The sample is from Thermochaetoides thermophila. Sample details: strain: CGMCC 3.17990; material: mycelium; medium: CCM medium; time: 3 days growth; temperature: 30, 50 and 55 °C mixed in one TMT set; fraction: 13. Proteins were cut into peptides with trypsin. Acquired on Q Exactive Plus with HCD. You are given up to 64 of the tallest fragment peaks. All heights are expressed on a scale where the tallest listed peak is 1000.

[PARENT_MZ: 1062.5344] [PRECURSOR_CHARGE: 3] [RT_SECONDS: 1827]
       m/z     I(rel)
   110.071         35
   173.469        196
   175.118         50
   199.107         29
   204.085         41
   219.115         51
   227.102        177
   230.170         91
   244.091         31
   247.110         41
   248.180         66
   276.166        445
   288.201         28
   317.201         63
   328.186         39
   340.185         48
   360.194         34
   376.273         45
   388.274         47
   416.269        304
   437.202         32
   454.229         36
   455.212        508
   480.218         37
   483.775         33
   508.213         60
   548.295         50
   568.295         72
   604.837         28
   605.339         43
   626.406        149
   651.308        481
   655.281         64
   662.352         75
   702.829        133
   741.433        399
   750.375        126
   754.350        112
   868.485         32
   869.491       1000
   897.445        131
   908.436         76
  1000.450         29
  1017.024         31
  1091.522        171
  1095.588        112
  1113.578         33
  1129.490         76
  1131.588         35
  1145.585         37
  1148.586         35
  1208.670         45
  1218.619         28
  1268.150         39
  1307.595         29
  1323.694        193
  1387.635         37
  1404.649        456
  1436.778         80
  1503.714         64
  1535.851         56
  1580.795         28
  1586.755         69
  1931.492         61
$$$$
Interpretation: [+229.1629]-SVPLDQPELDLVM[+15.9949]VPTDGHFVPYDTR
Probability: 99%
PTMs: a TMT 6/10/11-plex tag on the N-terminus and oxidation on M13
Calculated monoisotopic mass: 3184.5954 Da
Precursor mass error: -4.4 ppm
Matched intensity: 83%
Cleavages seen: 19 of 25
Species: Chaetomium thermophilum
Precursor neutral mass: 3184.581 Da
Peak identities: imm(H) = 110.07; y(1) = 175.12; PT internal = 199.11; VM[+15.9949]-CO internal = 219.12; PE internal = 227.10; intact tag = 230.17; DQ internal = 244.09; VM[+15.9949] internal = 247.11; y(2) = 276.17; b(1) = 317.20; DLV internal = 328.19; PEL internal = 340.19; LVM[+15.9949] internal = 360.19; a(2) = 388.27; b(2) = 416.27; PLDQ internal = 454.23; PELD internal = 455.21; PTDGH internal = 508.21; PELDL internal = 568.30; b(4) = 626.41; y(5) = 651.31; PTDGHF internal = 655.28; y(12)^2 = 702.83; b(5) = 741.43; y(6) = 750.38; b(6) = 869.49; y(7) = 897.45; y(9) = 1091.52; b(8) = 1095.59; b(9) = 1208.67; b(20)^2 = 1218.62; b(21)^2 = 1268.15; y(11) = 1307.60; b(10) = 1323.69; y(12)-NH3 = 1387.64; y(12) = 1404.65; b(11) = 1436.78; y(13) = 1503.71; b(12) = 1535.85; y(14)-CH4SO = 1586.76